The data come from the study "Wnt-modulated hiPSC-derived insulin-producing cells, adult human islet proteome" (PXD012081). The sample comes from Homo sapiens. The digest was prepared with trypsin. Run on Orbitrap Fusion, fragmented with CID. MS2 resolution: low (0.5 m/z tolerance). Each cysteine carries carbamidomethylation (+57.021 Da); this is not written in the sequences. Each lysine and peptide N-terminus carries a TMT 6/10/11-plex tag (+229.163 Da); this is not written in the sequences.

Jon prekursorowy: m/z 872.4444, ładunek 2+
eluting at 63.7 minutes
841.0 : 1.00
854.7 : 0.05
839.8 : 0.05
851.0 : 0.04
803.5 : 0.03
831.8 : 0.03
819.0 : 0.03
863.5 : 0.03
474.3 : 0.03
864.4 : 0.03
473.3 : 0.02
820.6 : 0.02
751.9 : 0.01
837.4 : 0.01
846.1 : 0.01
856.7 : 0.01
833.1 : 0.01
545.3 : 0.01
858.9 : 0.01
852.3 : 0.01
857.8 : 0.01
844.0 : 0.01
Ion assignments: 863.5 = precursor-H2O^2
Top hit: EGEFTLSAM[+15.9949]TSGIR - low
Measured neutral mass: 1742.874 Da